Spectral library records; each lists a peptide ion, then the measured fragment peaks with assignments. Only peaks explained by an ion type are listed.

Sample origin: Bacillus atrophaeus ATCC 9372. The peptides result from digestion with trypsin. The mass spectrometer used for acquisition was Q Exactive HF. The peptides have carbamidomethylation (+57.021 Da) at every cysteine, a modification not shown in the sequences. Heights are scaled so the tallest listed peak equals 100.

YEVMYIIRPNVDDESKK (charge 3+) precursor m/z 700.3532
147.112 22 y1
265.117 77 a2
275.207 10 y2
293.112 100 b2
392.180 32 b3
606.301 14 y5
650.850 20 y11(2+)
707.383 21 y12(2+)
788.920 53 y13(2+)
854.436 56 y14(2+)
903.971 64 y15(2+)
904.472 88 y15(2+) M+1
968.482 15 y16(2+)
1031.497 13 y9
How sure: 0.99

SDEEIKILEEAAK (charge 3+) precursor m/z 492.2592
102.055 14 imm. E
129.102 100 y1-H2O
130.086 15 y1-NH3
147.113 32 y1
175.071 54 a2
203.066 53 b2
217.081 10 int. DE-CO
218.150 20 y2
241.082 9 int. EE-H2O
242.185 15 int. IK
245.076 12 int. DE
259.092 25 int. EE
289.186 22 y3
372.175 9 int. EEI
374.117 17 int. DEE
418.230 22 y4
451.271 22 y8(2+)
461.149 13 b4
507.818 12 y9(2+)
547.271 39 y5
563.329 16 y10-H2O(2+)
574.238 10 b5
627.849 27 y11-H2O(2+)
636.854 24 y11(2+)
660.356 58 y6
694.369 26 y12(2+)
773.437 59 y7
815.412 8 b7
901.540 32 y8
How sure: 0.99

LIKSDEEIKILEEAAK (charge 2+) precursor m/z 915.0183
129.102 100 y1-H2O
147.112 12 y1
199.180 34 a2
218.150 13 y2
289.186 19 y3
418.232 16 y4
547.272 12 y5
660.353 29 y6
729.381 13 y13-NH3(2+)
773.441 15 y7
801.932 98 y14(2+)
906.009 16 precursor-H2O(2+)
1014.617 24 y9
1143.654 22 y10
1152.657 12 b10-NH3
1169.673 13 b10
1272.689 18 y11
1387.712 28 y12
1474.745 48 y13
How sure: 0.99